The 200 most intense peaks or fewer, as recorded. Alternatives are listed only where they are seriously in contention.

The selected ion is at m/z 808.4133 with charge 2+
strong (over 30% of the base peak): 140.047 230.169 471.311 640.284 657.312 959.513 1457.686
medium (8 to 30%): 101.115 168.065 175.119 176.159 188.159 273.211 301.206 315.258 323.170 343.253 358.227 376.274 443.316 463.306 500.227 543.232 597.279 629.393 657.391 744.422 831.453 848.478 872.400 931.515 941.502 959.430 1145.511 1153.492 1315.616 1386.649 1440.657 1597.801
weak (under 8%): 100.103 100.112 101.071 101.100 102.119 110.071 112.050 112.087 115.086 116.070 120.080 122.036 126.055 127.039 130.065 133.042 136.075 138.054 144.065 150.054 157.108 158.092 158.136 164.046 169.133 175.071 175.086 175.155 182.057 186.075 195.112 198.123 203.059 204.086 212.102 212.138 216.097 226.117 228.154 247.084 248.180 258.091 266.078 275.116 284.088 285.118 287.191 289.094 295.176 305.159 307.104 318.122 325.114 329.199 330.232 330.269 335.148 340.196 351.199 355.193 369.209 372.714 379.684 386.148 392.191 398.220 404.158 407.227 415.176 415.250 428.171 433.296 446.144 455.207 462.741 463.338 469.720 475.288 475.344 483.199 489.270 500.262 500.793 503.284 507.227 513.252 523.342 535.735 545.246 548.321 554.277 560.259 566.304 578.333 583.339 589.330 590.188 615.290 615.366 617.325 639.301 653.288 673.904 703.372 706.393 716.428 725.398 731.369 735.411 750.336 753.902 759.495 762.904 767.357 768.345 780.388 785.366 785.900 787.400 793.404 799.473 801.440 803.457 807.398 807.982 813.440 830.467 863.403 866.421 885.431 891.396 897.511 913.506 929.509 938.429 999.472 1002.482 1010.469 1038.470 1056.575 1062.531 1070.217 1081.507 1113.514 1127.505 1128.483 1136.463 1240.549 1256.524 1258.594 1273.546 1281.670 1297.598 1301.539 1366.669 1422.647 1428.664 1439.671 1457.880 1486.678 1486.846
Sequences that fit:
1) (tmt)-AGLWSSQPPQC(cam)R - very strong
Modifications: a TMT 6/10/11-plex tag on the N-terminus and carbamidomethylation on C11
Elemental formula: C67[13C]4H111N20[15N]O20S
Theoretical neutral mass: 1614.8140 Da
Precursor mass error: -1.2 ppm
Cleavages seen: 10 of 11
From protein: Sushi/von Willebrand factor type A/EGF/pentraxin domain-containing 1 (NEMVEDRAFT_v1g199450, A7RMV0)
Precursor neutral mass: 1614.812 Da
Residues whose order the peaks leave open: P9-Q10
Fragment ions:
- 175.119: y1
- 335.148: y2
- 560.259: y4
- 657.312: y5
- 785.366: y6
- 872.400: y7
- 959.430: y8
- 1145.511: y9
- 1258.594: y10
- 1315.616: y11
- 301.206: b1
- 358.227: b2
- 471.311: b3
- 657.391: b4
- 744.422: b5
- 831.453: b6
- 959.513: b7
- 1281.670: b10
- 157.108: y1-H2O
- 158.092: y1-NH3
- 318.122: y2-NH3
- 543.232: y4-NH3
- 640.284: y5-NH3
- 768.345: y6-NH3
- 1127.505: y9-H2O
- 1128.483: y9-NH3
- 1297.598: y11-H2O
- 813.440: b6-H2O
- 941.502: b7-H2O
- 273.211: a1
- 330.232: a2
- 443.316: a3
- 629.393: a4
- 716.428: a5
- 803.457: a6
- 931.515: a7
- 175.071: int. SS
- 195.112: int. PP
- 198.123: int. QP-CO
- 216.097: int. SQ
- 226.117: int. QP
- 289.094: int. QC(cam)
- 323.170: int. QPP
- 386.148: int. PQC(cam)
- 483.199: int. PPQC(cam)
- 101.071: Imm-Q
- 112.087: Imm-R-NH3
- 133.042: Imm-C(cam)
- 230.169: cleaved tag

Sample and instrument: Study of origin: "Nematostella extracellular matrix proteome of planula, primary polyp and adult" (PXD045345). Source organism: Nematostella vectensis. Digestion: trypsin. Instrument for these spectra: Q Exactive.